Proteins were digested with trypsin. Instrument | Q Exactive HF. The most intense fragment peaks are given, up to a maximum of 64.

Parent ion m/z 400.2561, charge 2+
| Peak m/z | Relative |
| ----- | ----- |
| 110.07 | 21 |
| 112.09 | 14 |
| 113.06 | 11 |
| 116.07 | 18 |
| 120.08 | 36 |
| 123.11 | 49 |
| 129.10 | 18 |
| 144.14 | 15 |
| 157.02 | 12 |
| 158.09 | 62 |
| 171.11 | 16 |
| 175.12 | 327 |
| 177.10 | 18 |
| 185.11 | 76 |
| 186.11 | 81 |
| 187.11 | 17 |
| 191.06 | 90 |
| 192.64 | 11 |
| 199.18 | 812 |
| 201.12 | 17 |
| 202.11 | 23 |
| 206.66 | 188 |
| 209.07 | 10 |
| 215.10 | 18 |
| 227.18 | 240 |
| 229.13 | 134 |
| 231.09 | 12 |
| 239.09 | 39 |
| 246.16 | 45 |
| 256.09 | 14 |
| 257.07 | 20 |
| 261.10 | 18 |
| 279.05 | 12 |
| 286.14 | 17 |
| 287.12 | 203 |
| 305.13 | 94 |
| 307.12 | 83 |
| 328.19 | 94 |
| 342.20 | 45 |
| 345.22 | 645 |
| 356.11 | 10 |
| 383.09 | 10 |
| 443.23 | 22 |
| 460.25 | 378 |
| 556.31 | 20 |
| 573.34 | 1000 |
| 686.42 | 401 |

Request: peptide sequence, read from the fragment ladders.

Taking the precursor at m/z 400.2561 with its charge of 2+, we get a neutral mass of 798.498 Da.

Reading from the C-terminal end, the y series starts at water plus a proton (19.018):
y2 246.16: +227.14 = a gap (could be A + R, or L/I + N, or Q + V, in either order)
y3 345.22: +99.06 = V
y4 460.25: +115.03 = D
y5 573.34: +113.09 = L/I
y6 686.42: +113.08 = L/I
Whole peptide (MH+) minus the last y ion: 113.08 = L/I

Together the steps give LLLDV[gap 227.14], with each open stretch written as its mass. Each L may be isoleucine.

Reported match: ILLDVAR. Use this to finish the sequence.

227.14 = AR (calculated 227.138)
Calculated mass 798.496 Da; observed 798.498 Da.

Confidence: firm, 99%
Ions assigned: 112.09: R-NH3 immonium, 158.09: y1-NH3, 171.11: int. VA, 187.11: int. DV-CO, 199.18: a2, 215.10: int. DV, 227.18: b2, 229.13: y2-NH3, 246.16: y2, 286.14: int. DVA, 342.20: int. LLD, 345.22: y3, 443.23: y4-NH3, 460.25: y4, 556.31: y5-NH3, 573.34: y5, 686.42: y6